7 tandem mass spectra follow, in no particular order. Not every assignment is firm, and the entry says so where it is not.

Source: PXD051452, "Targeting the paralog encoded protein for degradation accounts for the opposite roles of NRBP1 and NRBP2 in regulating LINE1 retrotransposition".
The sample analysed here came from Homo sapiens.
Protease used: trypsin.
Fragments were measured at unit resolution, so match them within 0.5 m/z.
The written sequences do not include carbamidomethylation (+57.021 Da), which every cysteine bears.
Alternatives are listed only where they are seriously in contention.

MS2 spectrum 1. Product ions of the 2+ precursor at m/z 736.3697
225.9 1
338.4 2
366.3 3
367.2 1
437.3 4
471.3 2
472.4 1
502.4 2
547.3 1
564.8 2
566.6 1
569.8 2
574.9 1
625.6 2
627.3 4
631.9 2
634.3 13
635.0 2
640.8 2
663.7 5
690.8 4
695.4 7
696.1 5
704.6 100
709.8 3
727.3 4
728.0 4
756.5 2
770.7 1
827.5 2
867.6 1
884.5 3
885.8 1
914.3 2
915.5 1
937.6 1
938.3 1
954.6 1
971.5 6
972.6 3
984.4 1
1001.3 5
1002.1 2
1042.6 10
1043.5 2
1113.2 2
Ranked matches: {"M(+15.99)GPGAASGGE(+14.02)RPNLK": 0.80}
Fragment annotation:
225.9 1 ?
338.4 2 ?
366.3 3 ?
367.2 1 ?
437.3 4 ?
471.3 2 y4
472.4 1 ?
502.4 2 ?
547.3 1 ?
564.8 2 ?
566.6 1 ?
569.8 2 ?
574.9 1 ?
625.6 2 ?
627.3 4 ?
631.9 2 ?
634.3 13 y13++
635.0 2 ?
640.8 2 ?
663.7 5 ?
690.8 4 ?
695.4 7 ?
696.1 5 ?
704.6 100 ?
709.8 3 ?
727.3 4 precursor-H2O++
728.0 4 ?
756.5 2 ?
770.7 1 ?
827.5 2 ?
867.6 1 ?
884.5 3 y8
885.8 1 ?
914.3 2 ?
915.5 1 ?
937.6 1 ?
938.3 1 ?
954.6 1 ?
971.5 6 y9
972.6 3 y9 isotope
984.4 1 ?
1001.3 5 b11
1002.1 2 ?
1042.6 10 y10
1043.5 2 y10 isotope
1113.2 2 ?

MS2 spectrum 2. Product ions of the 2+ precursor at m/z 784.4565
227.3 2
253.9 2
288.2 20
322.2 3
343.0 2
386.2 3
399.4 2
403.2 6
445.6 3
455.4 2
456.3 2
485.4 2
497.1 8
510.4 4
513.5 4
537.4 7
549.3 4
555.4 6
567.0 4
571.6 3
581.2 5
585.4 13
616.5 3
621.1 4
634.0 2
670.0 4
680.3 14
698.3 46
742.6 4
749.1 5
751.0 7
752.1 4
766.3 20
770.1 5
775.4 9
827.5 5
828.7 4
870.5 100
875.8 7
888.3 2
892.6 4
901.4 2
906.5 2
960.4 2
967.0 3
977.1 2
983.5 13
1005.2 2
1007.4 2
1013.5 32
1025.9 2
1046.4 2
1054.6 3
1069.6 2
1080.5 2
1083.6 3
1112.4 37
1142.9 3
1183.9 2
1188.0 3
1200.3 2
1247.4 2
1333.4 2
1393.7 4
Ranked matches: {"GIITAVE(+14.02)PSTPTVLR": 0.90}
Error: +0.2 ppm; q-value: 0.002; Order not fixed by the main ion series: G1-A5, P8-T10, T12-V13
Fragment annotation:
227.3 2 ?
253.9 2 ?
288.2 20 y2
322.2 3 ?
343.0 2 ?
386.2 3 ?
399.4 2 ?
403.2 6 ?
445.6 3 ?
455.4 2 ?
456.3 2 b5
485.4 2 ?
497.1 8 ?
510.4 4 ?
513.5 4 ?
537.4 7 b6-H2O
549.3 4 ?
555.4 6 b6
567.0 4 ?
571.6 3 ?
581.2 5 ?
585.4 13 y5
616.5 3 ?
621.1 4 ?
634.0 2 ?
670.0 4 ?
680.3 14 b7-H2O
698.3 46 b7
742.6 4 ?
749.1 5 ?
751.0 7 ?
752.1 4 ?
766.3 20 ?
770.1 5 ?
775.4 9 precursor-H2O++
827.5 5 ?
828.7 4 ?
870.5 100 y8
875.8 7 ?
888.3 2 ?
892.6 4 ?
901.4 2 ?
906.5 2 ?
960.4 2 ?
967.0 3 ?
977.1 2 ?
983.5 13 b10
1005.2 2 ?
1007.4 2 ?
1013.5 32 y9
1025.9 2 ?
1046.4 2 ?
1054.6 3 ?
1069.6 2 ?
1080.5 2 b11
1083.6 3 ?
1112.4 37 y10
1142.9 3 ?
1183.9 2 ?
1188.0 3 ?
1200.3 2 ?
1247.4 2 ?
1333.4 2 ?
1393.7 4 b14

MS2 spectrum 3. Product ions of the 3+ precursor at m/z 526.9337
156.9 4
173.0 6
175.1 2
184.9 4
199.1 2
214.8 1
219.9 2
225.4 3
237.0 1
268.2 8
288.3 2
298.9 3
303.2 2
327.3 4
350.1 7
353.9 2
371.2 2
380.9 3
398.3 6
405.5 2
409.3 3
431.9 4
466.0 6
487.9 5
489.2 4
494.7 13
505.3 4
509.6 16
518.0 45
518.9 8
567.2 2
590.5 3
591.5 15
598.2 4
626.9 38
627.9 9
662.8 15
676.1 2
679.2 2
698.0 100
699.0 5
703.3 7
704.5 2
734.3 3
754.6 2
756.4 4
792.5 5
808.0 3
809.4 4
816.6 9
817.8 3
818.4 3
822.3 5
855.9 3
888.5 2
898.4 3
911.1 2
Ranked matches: {"ALAAGGYDVE(+14.02)KNNSR": 0.80}
Fragment annotation:
156.9 4 ?
173.0 6 ?
175.1 2 ?
184.9 4 ?
199.1 2 ?
214.8 1 ?
219.9 2 ?
225.4 3 ?
237.0 1 ?
268.2 8 ?
288.3 2 ?
298.9 3 ?
303.2 2 ?
327.3 4 b4
350.1 7 ?
353.9 2 ?
371.2 2 ?
380.9 3 ?
398.3 6 ?
405.5 2 ?
409.3 3 ?
431.9 4 ?
466.0 6 ?
487.9 5 ?
489.2 4 ?
494.7 13 ?
505.3 4 ?
509.6 16 ?
518.0 45 ?
518.9 8 ?
567.2 2 ?
590.5 3 ?
591.5 15 ?
598.2 4 ?
626.9 38 y11++
627.9 9 ?
662.8 15 y12++
676.1 2 ?
679.2 2 ?
698.0 100 y13++
699.0 5 ?
703.3 7 ?
704.5 2 ?
734.3 3 ?
754.6 2 y14++
756.4 4 ?
792.5 5 ?
808.0 3 ?
809.4 4 ?
816.6 9 ?
817.8 3 ?
818.4 3 b9
822.3 5 ?
855.9 3 ?
888.5 2 ?
898.4 3 ?
911.1 2 ?

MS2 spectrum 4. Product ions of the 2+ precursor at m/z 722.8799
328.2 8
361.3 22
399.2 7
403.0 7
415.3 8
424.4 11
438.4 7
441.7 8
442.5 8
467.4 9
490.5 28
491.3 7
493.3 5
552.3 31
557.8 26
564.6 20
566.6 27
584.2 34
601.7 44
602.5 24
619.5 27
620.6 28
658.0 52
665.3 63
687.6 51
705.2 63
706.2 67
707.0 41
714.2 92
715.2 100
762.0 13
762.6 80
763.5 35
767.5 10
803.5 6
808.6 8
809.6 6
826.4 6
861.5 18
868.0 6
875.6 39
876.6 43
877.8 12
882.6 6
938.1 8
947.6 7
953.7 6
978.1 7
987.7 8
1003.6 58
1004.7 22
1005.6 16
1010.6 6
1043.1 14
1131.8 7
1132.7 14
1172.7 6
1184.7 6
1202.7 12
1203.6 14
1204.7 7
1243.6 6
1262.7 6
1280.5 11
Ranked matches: {"ELAQQIE(+14.02)EETIK": 0.90}
Error: -0.3 ppm; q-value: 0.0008; Order not fixed by the main ion series: E1-L2, T10-K12
Fragment annotation:
328.2 8 ?
361.3 22 y3
399.2 7 ?
403.0 7 ?
415.3 8 ?
424.4 11 b4-H2O
438.4 7 y7++
441.7 8 ?
442.5 8 b4
467.4 9 ?
490.5 28 y4
491.3 7 y4 isotope
493.3 5 ?
552.3 31 b5-H2O
557.8 26 ?
564.6 20 ?
566.6 27 y9++
584.2 34 ?
601.7 44 ?
602.5 24 ?
619.5 27 y5
620.6 28 ?
658.0 52 ?
665.3 63 ?
687.6 51 ?
705.2 63 ?
706.2 67 ?
707.0 41 ?
714.2 92 precursor-H2O++
715.2 100 ?
762.0 13 ?
762.6 80 y6
763.5 35 y6 isotope
767.5 10 ?
803.5 6 ?
808.6 8 b7-H2O
809.6 6 ?
826.4 6 b7
861.5 18 ?
868.0 6 ?
875.6 39 y7
876.6 43 ?
877.8 12 ?
882.6 6 ?
938.1 8 ?
947.6 7 ?
953.7 6 ?
978.1 7 ?
987.7 8 ?
1003.6 58 y8
1004.7 22 y8 isotope
1005.6 16 ?
1010.6 6 ?
1043.1 14 ?
1131.8 7 y9
1132.7 14 ?
1172.7 6 ?
1184.7 6 y10-H2O
1202.7 12 y10
1203.6 14 ?
1204.7 7 ?
1243.6 6 ?
1262.7 6 ?
1280.5 11 ?

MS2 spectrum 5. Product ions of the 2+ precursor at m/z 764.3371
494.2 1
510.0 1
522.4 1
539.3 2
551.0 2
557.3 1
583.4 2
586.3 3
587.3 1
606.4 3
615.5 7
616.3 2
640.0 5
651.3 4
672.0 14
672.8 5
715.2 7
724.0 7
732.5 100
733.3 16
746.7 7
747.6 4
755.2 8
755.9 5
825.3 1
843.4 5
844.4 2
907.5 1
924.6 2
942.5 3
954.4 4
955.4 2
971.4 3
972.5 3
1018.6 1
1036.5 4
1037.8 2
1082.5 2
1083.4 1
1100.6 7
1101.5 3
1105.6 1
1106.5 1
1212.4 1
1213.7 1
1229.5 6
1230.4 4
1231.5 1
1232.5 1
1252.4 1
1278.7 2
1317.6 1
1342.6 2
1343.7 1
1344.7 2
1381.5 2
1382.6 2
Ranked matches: {"GQIEEQKEM(+31.99)M(+15.99)EK": 0.90}
Error: +0.3 ppm; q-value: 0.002; Order not fixed by the main ion series: G1-Q2, M9-E11
Fragment annotation:
494.2 1 ?
510.0 1 ?
522.4 1 ?
539.3 2 b5-H2O
551.0 2 y8++
557.3 1 ?
583.4 2 ?
586.3 3 y4
587.3 1 y4 isotope
606.4 3 ?
615.5 7 ?
616.3 2 ?
640.0 5 ?
651.3 4 ?
672.0 14 y10++
672.8 5 ?
715.2 7 y5
724.0 7 ?
732.5 100 ?
733.3 16 ?
746.7 7 ?
747.6 4 ?
755.2 8 precursor-H2O++
755.9 5 ?
825.3 1 ?
843.4 5 y6
844.4 2 y6 isotope
907.5 1 ?
924.6 2 ?
942.5 3 b8
954.4 4 y7-NH3
955.4 2 y7-NH3 isotope
971.4 3 y7
972.5 3 y7 isotope
1018.6 1 ?
1036.5 4 ?
1037.8 2 ?
1082.5 2 y8-H2O
1083.4 1 ?
1100.6 7 y8
1101.5 3 y8 isotope
1105.6 1 ?
1106.5 1 ?
1212.4 1 ?
1213.7 1 ?
1229.5 6 y9
1230.4 4 y9 isotope
1231.5 1 ?
1232.5 1 ?
1252.4 1 ?
1278.7 2 ?
1317.6 1 ?
1342.6 2 y10
1343.7 1 y10 isotope
1344.7 2 ?
1381.5 2 b11
1382.6 2 b11 isotope

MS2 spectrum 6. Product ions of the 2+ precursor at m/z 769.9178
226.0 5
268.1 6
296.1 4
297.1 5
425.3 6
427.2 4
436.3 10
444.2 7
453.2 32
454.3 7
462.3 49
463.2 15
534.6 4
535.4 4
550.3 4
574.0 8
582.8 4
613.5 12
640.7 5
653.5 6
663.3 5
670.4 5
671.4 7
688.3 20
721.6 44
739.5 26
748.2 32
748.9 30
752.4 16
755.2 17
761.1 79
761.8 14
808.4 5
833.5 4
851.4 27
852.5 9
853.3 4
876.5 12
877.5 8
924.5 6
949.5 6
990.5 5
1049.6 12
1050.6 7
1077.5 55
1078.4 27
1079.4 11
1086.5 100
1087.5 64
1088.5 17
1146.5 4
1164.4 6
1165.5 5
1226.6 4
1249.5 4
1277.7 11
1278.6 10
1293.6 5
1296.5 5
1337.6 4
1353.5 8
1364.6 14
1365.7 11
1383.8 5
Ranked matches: {"(+26.02)-AAGARPLTSPESLSR": 0.85}
Error: -0.1 ppm; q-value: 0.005; Order not fixed by the main ion series: A2-G3, T8-S9, P10-E11
Fragment annotation:
226.0 5 b3
268.1 6 ?
296.1 4 ?
297.1 5 b4
425.3 6 a5
427.2 4 ?
436.3 10 b5-NH3
444.2 7 y4-H2O
453.2 32 b5
454.3 7 b5 isotope
462.3 49 y4
463.2 15 y4 isotope
534.6 4 ?
535.4 4 ?
550.3 4 b6
574.0 8 ?
582.8 4 b12++
613.5 12 ?
640.7 5 ?
653.5 6 ?
663.3 5 b7
670.4 5 y6-H2O
671.4 7 y6-NH3
688.3 20 y6
721.6 44 y14++
739.5 26 ?
748.2 32 ?
748.9 30 ?
752.4 16 ?
755.2 17 ?
761.1 79 precursor-H2O++
761.8 14 precursor-NH3++
808.4 5 ?
833.5 4 b9-H2O
851.4 27 b9
852.5 9 b9 isotope
853.3 4 ?
876.5 12 y8
877.5 8 y8 isotope
924.5 6 ?
949.5 6 ?
990.5 5 ?
1049.6 12 a11
1050.6 7 ?
1077.5 55 b11
1078.4 27 b11 isotope
1079.4 11 ?
1086.5 100 y10
1087.5 64 y10 isotope
1088.5 17 ?
1146.5 4 b12-H2O
1164.4 6 ?
1165.5 5 ?
1226.6 4 ?
1249.5 4 ?
1277.7 11 b13
1278.6 10 b13 isotope
1293.6 5 ?
1296.5 5 ?
1337.6 4 ?
1353.5 8 ?
1364.6 14 b14
1365.7 11 b14 isotope
1383.8 5 ?

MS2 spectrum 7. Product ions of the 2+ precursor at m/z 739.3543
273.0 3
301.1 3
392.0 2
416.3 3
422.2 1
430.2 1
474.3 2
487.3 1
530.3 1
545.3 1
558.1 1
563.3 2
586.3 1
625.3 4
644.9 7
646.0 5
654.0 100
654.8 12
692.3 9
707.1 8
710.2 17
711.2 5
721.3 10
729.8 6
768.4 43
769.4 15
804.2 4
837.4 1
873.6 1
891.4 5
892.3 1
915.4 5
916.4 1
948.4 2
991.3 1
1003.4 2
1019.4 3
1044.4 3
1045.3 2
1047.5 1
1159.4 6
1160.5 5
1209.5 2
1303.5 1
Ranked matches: {"(+42.01)-LYDEM(+15.99)PPSALQR": 0.85}
Error: +1.5 ppm; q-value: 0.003; Order not fixed by the main ion series: L1-Y2, D3-E4, P6-S8, L10-Q11
Fragment annotation:
273.0 3 ?
301.1 3 b2-H2O
392.0 2 ?
416.3 3 y3
422.2 1 ?
430.2 1 ?
474.3 2 ?
487.3 1 y4
530.3 1 ?
545.3 1 ?
558.1 1 ?
563.3 2 b4
586.3 1 ?
625.3 4 ?
644.9 7 ?
646.0 5 ?
654.0 100 ?
654.8 12 ?
692.3 9 b5-H2O
707.1 8 ?
710.2 17 b5
711.2 5 b5 isotope
721.3 10 ?
729.8 6 ?
768.4 43 y7
769.4 15 y7 isotope
804.2 4 ?
837.4 1 ?
873.6 1 ?
891.4 5 ?
892.3 1 ?
915.4 5 y8
916.4 1 y8 isotope
948.4 2 ?
991.3 1 ?
1003.4 2 ?
1019.4 3 ?
1044.4 3 ?
1045.3 2 ?
1047.5 1 ?
1159.4 6 y10
1160.5 5 y10 isotope
1209.5 2 ?
1303.5 1 b11